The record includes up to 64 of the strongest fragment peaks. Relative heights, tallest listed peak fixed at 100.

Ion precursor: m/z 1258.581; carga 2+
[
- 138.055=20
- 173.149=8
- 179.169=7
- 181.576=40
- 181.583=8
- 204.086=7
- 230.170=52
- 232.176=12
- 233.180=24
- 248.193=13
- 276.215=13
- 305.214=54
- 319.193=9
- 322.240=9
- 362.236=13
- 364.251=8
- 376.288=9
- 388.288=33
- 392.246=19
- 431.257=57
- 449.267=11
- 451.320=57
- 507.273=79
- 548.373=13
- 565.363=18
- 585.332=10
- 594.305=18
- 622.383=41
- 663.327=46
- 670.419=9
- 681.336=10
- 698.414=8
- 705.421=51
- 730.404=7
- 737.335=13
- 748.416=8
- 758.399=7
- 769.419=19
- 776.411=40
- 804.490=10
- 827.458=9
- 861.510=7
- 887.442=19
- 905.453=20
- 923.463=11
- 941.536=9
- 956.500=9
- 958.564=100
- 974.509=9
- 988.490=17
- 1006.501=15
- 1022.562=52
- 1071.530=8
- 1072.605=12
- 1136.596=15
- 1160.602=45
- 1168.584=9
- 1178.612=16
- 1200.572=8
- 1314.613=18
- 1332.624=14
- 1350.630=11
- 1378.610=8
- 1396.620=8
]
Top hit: [+304.2071]-SDSSLET[+79.9663]M[+15.9949]ENPGVM[+15.9949]GNK[+304.2071]
Confidence in the match: very likely
Next best: [+304.2071]-SDSS[+79.9663]LETM[+15.9949]ENPGVM[+15.9949]GNK[+304.2071] (long shot)
The fragments leave the site open.
Elemental formula: C87[13C]14H169N22[15N]4O41PS2
Calculated mass: 2515.1469 Da
Share of listed intensity explained: 53%
Protein: Phosphatidylinositide phosphatase SAC2 (Inpp5f, Q8CDA1)
Location: 827-843
Precursor neutral mass: 2515.147 Da
Order not shown by the fragments: L5-E6, T7-E9, P11-V13
Assigned peaks (first sequence): 451.320 [y1] | 565.363 [y2] | 622.383 [y3] | 769.419 [y4] | 1022.562 [y7] | 1136.596 [y8] | 392.246 [b1] | 507.273 [b2] | 594.305 [b3] | 681.336 [b4] | 923.463 [b6] | 705.421 [y4-CH4SO] | 804.490 [y5-CH4SO] | 861.510 [y6-CH4SO] | 958.564 [y7-CH4SO] | 1072.605 [y8-CH4SO] | 663.327 [b4-H2O] | 776.411 [b5-H2O] | 905.453 [b6-H2O] | 1006.501 [b7-H3PO4] | 1396.620 [b10-H3PO4] | 364.251 [a1] | 305.214 [intact tag]

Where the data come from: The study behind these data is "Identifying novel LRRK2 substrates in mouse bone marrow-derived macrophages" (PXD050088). The sample material stems from Mus musculus. Conditions of this sample: material: bone marrow-derived macrophages. The peptides result from digestion with trypsin. Instrument: Orbitrap Eclipse, HCD.